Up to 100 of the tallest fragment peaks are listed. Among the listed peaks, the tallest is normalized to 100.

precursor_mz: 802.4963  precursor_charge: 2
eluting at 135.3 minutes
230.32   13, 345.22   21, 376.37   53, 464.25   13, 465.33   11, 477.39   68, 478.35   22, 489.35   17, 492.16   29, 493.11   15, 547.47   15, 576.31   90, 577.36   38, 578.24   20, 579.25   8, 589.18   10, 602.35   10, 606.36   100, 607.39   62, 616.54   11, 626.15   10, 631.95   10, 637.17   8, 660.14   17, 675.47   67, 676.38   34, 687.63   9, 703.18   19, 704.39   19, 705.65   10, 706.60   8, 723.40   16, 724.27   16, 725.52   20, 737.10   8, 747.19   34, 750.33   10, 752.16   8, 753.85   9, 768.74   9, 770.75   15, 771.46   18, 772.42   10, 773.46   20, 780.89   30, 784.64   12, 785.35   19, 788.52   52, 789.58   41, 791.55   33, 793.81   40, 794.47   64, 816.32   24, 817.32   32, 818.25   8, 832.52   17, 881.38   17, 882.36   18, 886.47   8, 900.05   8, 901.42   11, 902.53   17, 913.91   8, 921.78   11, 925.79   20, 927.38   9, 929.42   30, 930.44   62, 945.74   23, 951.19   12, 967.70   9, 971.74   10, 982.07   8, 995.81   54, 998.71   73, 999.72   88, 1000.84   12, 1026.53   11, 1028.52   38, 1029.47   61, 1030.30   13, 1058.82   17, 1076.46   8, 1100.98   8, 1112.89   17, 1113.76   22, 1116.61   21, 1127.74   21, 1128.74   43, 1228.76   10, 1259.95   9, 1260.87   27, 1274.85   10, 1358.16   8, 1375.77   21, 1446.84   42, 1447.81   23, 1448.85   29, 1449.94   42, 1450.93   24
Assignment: (tmt)-DFNPLLVVTK(tmt), probability 0.99
Formula: C70[13C]8H128N14[15N]2O19
Calculated mass: 1602.9751 Da
Matched intensity: 39%
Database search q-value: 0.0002
Observed mass: 1602.978 Da
Residues the ladder does not order: none
Interpreted peaks: 345.22 b1; 376.37 y1; 464.25 a2; 477.39 y2; 478.35 y2 isotope; 492.16 b2; 576.31 y3; 577.36 y3 isotope; 589.18 b3-NH3; 606.36 b3; 675.47 y4; 676.38 y4 isotope; 703.18 b4; 788.52 y5; 793.81 parent-H2O++; 794.47 parent-NH3++; 816.32 b5; 929.42 b6; 998.71 y7; 1028.52 b7; 1112.89 y8; 1127.74 b8; 1228.76 b9; 1259.95 y9

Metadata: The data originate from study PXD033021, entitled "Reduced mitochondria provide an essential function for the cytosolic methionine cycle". The analysed material came from Paratrimastix pyriformis. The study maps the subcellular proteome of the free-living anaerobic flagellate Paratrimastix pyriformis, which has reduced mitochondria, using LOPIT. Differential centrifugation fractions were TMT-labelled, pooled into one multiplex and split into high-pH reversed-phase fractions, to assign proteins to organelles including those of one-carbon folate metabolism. Conditions of this sample: material: cells; tmt channels: differential centrifugation subcellular fractions (LOPIT). The proteins were cleaved with trypsin. Instrument: Orbitrap Fusion; fragmentation: CID. Fragment tolerance: 0.5 m/z.